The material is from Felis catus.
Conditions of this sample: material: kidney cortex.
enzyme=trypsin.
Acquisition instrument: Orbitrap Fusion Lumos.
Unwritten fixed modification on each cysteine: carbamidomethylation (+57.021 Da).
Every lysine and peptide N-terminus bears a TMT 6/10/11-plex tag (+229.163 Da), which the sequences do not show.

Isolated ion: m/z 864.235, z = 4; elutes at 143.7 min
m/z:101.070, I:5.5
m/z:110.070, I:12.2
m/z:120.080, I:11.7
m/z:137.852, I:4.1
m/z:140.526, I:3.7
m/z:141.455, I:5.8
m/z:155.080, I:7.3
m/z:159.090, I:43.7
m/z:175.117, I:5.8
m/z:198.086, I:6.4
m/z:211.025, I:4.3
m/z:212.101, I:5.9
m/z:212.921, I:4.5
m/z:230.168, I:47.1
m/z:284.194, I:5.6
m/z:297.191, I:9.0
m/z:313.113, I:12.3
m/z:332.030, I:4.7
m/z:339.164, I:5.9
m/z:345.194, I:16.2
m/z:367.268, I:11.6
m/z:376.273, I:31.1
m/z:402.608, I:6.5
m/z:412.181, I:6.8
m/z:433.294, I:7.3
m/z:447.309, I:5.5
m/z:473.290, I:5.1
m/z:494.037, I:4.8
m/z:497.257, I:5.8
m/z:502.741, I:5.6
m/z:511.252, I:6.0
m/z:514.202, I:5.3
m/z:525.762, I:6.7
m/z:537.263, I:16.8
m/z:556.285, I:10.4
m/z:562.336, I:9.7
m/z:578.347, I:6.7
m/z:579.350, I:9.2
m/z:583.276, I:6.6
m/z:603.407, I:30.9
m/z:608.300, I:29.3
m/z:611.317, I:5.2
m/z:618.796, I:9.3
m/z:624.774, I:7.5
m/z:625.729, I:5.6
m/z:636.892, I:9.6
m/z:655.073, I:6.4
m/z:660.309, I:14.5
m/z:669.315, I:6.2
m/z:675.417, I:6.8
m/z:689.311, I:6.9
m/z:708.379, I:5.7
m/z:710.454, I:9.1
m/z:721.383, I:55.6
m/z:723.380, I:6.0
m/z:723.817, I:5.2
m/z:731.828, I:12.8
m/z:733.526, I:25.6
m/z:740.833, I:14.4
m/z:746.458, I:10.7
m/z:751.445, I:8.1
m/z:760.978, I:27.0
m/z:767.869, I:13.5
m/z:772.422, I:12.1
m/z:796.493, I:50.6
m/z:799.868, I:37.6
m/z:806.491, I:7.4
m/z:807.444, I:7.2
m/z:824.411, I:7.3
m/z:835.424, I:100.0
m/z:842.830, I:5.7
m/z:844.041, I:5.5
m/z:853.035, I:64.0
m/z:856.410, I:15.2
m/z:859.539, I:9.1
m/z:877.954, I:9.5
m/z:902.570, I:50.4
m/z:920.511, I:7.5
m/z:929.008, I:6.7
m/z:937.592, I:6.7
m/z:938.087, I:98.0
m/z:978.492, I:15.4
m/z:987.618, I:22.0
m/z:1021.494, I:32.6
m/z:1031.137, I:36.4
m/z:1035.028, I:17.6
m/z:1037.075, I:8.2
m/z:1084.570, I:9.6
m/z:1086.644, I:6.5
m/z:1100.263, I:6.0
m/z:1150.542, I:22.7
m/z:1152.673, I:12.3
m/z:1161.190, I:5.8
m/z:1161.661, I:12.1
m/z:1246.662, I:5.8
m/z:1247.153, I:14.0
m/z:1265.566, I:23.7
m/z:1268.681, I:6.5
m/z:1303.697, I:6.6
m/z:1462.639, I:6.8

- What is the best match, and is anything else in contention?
  FCALNWEDQSVAVLATVDKDKK
How sure: confident

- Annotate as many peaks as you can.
  101.070 is immonium Q, 120.080 is immonium F, 159.090 is immonium W, 230.168 is cleaved tag, 284.194 is internal AVL, 367.268 is y_2 2+, 376.273 is y_1, 402.608 is y_4 3+, 473.290 is internal DK, 537.263 is b_2, 603.407 is y_4 2+, 608.300 is b_3, 625.729 is y_11 3+, 710.454 is y_6 2+, 721.383 is b_4, 733.526 is y_2, 760.978 is y_7 2+, 796.493 is y_8 2+, 835.424 is b_5, 853.035 is y_9 2+, 902.570 is y_10 2+, 938.087 is y_11 2+, 987.618 is y_12 2+, 1021.494 is b_6, 1031.137 is y_13 2+, 1086.644 is y_14-NH3 2+, 1150.542 is b_7, 1152.673 is y_15 2+, 1265.566 is b_8, 1462.639 is b_10-H2O